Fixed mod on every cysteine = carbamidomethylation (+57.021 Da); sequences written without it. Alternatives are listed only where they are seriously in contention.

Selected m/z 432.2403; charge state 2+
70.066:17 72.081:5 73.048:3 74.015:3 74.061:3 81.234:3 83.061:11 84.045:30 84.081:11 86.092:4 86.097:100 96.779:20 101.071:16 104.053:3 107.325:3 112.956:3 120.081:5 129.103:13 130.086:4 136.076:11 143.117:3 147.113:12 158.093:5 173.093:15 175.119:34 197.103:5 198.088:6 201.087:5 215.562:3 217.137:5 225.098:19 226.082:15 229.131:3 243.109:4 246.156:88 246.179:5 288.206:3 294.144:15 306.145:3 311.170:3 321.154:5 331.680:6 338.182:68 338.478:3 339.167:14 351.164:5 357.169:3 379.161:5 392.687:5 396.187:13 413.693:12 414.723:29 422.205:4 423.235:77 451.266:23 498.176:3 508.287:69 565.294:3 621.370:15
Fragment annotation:
| m/z | ion |
|---|---|
| 175.119 | y(1) |
| 338.182 | y(2) |
| 451.266 | y(3) |
| 508.287 | y(4) |
| 621.370 | y(5) |
| 243.109 | b(2) |
| 158.093 | y(1)-NH3 |
| 321.154 | y(2)-NH3 |
| 225.098 | b(2)-H2O |
| 226.082 | b(2)-NH3 |
| 339.167 | b(3)-NH3 |
| 396.187 | b(4)-NH3 |
| 101.071 | a(1) |
| 423.235 | precursor-H2O²⁺ |
| 84.045 | imm Q-NH3 |
| 86.097 | imm L/I |
| 136.076 | imm Y |
Rank 1: QNLGIYR, probability 99%
Modifications: none | Matched intensity: 59% | Bond coverage: 5 of 6 | From protein: 3-octaprenyl-4-hydroxybenzoate carboxy-lyase (ubiD, P58194) | Organism: Escherichia coli | Measured neutral mass: 862.466 Da

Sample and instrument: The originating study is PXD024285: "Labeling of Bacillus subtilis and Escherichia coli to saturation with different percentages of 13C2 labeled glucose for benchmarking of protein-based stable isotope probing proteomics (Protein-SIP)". Species in the dataset: Escherichia coli and Bacillus subtilis subsp. subtilis 6051-HGW. Conditions of this sample: strain: K12; material: cells; medium: M9 minimal medium with glucose; treatment: glucose-2-13C labeling; dose: 0% 13C2 glucose (natural abundance). The proteins had been digested by trypsin. Spectra were acquired by HCD fragmentation; the instrument was Q Exactive Plus.